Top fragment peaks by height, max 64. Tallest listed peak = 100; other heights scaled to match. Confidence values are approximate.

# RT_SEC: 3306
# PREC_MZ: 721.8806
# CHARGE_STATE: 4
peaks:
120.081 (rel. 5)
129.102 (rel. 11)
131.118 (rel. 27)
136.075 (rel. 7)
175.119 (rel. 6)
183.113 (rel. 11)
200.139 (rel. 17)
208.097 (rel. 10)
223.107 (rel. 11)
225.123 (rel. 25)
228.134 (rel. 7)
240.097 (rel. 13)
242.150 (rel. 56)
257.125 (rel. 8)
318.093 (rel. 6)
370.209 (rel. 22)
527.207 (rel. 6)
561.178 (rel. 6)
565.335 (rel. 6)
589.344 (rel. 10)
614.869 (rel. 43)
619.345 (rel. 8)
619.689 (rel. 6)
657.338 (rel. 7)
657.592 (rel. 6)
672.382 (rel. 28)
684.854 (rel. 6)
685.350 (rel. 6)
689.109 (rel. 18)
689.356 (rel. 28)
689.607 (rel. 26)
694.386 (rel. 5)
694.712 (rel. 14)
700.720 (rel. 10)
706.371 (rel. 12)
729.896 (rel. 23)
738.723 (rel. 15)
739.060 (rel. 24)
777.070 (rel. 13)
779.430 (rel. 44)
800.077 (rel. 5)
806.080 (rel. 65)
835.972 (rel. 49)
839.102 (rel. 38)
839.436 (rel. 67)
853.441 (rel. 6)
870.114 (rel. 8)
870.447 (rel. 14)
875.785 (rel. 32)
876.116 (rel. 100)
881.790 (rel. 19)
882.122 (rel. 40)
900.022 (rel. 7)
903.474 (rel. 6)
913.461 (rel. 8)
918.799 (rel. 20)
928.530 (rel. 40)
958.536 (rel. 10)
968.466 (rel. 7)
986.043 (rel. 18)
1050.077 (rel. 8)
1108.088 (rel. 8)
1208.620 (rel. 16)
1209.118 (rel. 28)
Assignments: immonium F 120.081; y1 175.119; int. QV-CO 200.139; b2-NH3 225.123; int. QV 228.134; b2 242.150; int. QQ 257.125; int. SDD 318.093; b3 370.209; y9++ 565.335; y5 589.344; y10++ 614.869; y11++ 672.382; y12++ 729.896; y19+++ 738.723; y19+++ M+1 739.060; y20+++ 777.070; y13++ 779.430; y21+++ 806.080; y14++ 835.972; y22+++ 839.102; y22+++ M+1 839.436; y23+++ 881.790; y23+++ M+1 882.122; y15++ 900.022; y16++ 928.530; y17++ 986.043; y18++ 1050.077; y21++ 1208.620; y21++ M+1 1209.118
Sequence: IQQVSDDQDGKIVDDVWVVRPLFGR (firm)
Modifications: none | Precursor error: +1.9 ppm | Species: Homo sapiens | Observed mass: 2883.493 Da

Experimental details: The sample is from Homo sapiens. Fragmentation technique: HCD.